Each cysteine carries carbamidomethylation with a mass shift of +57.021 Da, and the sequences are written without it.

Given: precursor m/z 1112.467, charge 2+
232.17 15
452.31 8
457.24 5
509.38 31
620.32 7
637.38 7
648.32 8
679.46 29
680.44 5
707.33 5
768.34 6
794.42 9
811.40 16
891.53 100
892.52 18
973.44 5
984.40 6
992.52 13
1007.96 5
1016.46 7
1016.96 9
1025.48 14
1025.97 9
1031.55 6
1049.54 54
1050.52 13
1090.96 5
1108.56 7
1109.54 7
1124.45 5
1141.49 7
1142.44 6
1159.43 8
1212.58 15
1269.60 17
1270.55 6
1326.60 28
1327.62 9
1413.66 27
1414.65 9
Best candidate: (carb)-MGMGNNYSGGYGTPDGLGGYGR
Confidence: 70%
Competing matches: something else (confidence 30%)
Precursor neutral mass: 2222.919 Da
Fragment annotation: 452.31: y4, 509.38: y5, 679.46: y7, 794.42: y8, 891.53: y9, 992.52: y10, 1049.54: y11, 1212.58: y12, 1269.60: y13, 1326.60: y14, 1413.66: y15, 707.33: y15++, 1025.48: y21++, 648.32: b6, 811.40: b7, 1031.55: y11-H2O, 1016.46: y21-H2O++, 620.32: a6, 984.40: a10, 232.17: y2 or b2, 680.44: y7 isotope, 892.52: y9 isotope, 1050.52: y11 isotope, 1270.55: y13 isotope, 1327.62: y14 isotope, 1414.65: y15 isotope

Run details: The biological material was derived from Homo sapiens. Cleavage enzyme: trypsin. Note that the data were acquired on Orbitrap Fusion Lumos with HCD fragmentation. Fragments were measured at unit resolution, so match them within 0.5 m/z.